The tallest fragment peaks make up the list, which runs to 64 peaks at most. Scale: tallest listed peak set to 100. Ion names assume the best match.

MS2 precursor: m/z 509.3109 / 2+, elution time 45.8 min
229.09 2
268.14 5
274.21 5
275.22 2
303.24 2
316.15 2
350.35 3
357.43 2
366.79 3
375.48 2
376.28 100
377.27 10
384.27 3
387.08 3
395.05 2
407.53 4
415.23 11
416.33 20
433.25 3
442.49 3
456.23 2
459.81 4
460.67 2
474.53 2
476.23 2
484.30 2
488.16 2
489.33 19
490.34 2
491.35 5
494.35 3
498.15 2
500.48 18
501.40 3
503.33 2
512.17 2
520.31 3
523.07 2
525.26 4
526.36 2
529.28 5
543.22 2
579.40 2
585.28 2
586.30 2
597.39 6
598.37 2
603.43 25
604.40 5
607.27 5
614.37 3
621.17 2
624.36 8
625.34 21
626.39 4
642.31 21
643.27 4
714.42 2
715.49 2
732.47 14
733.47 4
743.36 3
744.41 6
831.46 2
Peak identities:
376.28	y1 +K[TMT6plex]
489.33	y2 +I
603.43	y3 +N
732.47	y4 +E
831.46	y5 +V
416.33	y5 2+
459.81	y6 2+ +S
415.23	b4
529.28	b5 +N
642.31	b6 +I
715.49	y4-NH3
268.14	b3-H2O
624.36	b6-H2O
625.34	b6-NH3
614.37	a6
500.48	precursor-H2O 2+
377.27	y1 isotope
490.34	y2 isotope
604.40	y3 isotope
626.39	b6-NH3 isotope
643.27	b6 isotope
733.47	y4 isotope
Sequences that fit:
* VSVENIK[TMT6plex] (0.99)
Modified residues: a TMT 6/10/11-plex tag on K7
Molecular formula: C42[13C]4H81N10[15N]O14
Monoisotopic mass: 1016.6069 Da
Mass error: +0.3 ppm
Share of listed intensity explained: 73%
Bond coverage: 6 of 6
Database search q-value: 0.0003
Precursor neutral mass: 1016.607 Da
Order not fixed by the main ion series: none

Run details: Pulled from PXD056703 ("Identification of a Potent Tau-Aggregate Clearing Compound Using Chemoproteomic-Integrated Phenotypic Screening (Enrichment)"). The sample under study is from Homo sapiens. Experimental condition: strain: SH-SY5Y; material: cell lysate; extract: streptavidin enrichment of probe-labelled proteins. enzyme=trypsin. The peptide ions were fragmented by CID; the mass spectrometer was Orbitrap Fusion Lumos. The fragment scans are low resolution (about ±0.5 m/z).